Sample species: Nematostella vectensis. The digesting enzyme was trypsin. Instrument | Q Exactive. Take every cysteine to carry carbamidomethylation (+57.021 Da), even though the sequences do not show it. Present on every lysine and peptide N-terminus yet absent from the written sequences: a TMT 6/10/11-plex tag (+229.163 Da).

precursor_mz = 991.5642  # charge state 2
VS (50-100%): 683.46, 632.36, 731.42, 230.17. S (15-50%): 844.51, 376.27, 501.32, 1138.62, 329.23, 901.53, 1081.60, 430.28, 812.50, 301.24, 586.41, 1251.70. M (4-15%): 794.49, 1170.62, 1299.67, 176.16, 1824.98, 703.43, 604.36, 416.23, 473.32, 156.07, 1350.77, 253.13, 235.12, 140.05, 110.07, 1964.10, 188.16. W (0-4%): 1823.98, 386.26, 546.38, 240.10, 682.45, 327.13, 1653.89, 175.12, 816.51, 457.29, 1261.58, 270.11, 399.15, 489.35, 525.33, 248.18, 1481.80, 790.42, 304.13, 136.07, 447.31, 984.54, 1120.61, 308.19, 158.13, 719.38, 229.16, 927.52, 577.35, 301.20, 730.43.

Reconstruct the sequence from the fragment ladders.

Charge 2+ and m/z 991.5642 put the neutral mass of the precursor at 1981.114 Da.

The y ions, taken from the C-terminus, build up from water plus a proton (19.018):
y1 376.27: +357.25 = K(+229.16)
y2 489.35: +113.08 = L/I
y3 586.41: +97.06 = P
y4 683.46: +97.05 = P
y5 812.50: +129.04 = E
y6 927.52: +115.02 = D
y7 984.54: +57.02 = G
y8 1081.60: +97.06 = P
y9 1138.62: +57.02 = G
y10 1251.70: +113.08 = L/I
y11 1350.77: +99.07 = V
y12 1481.80: +131.03 = M
y14 1653.89: +172.09 = a gap, perhaps A + T
Between the last y ion and the whole peptide (MH+): 328.23 = V with the terminal +229.16

With a proton (1.007) as the starting point, the b ladder from the N-terminus reads:
b1 329.23: +328.22 = V with the terminal +229.16
b2 430.28: +101.05 = T
b3 501.32: +71.04 = A
b4 632.36: +131.04 = M
b5 731.42: +99.06 = V
b6 844.51: +113.09 = L/I
b7 901.53: +57.02 = G
b? 1170.62: +269.09 = an open gap
b? 1299.67: +129.05 = E

Record: peptide VTAMVLGPGDEPPIK, matched; mass 1981.132 Da, calculated. The steps do not tell L from I, so the letters chosen there are not shown by the ladders.

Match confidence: very strong
What each peak is: 230.17 -> intact tag | 270.11 -> internal PGD | 301.24 -> a(1) | 304.13 -> internal TAM | 308.19 -> internal PPI | 327.13 -> internal GPGD | 329.23 -> b(1) | 376.27 -> y(1) | 399.15 -> internal PGDE | 430.28 -> b(2) | 473.32 -> a(3) | 489.35 -> y(2) | 501.32 -> b(3) | 586.41 -> y(3) | 604.36 -> a(4) | 632.36 -> b(4) | 683.46 -> y(4) | 703.43 -> a(5) | 731.42 -> b(5) | 794.49 -> y(5)-H2O | 812.50 -> y(5) | 816.51 -> a(6) | 844.51 -> b(6) | 901.53 -> b(7) | 927.52 -> y(6) | 984.54 -> y(7) | 1081.60 -> y(8) | 1120.61 -> y(9)-H2O | 1138.62 -> y(9) | 1170.62 -> b(10) | 1251.70 -> y(10) | 1299.67 -> b(11) | 1350.77 -> y(11) | 1481.80 -> y(12) | 1653.89 -> y(14)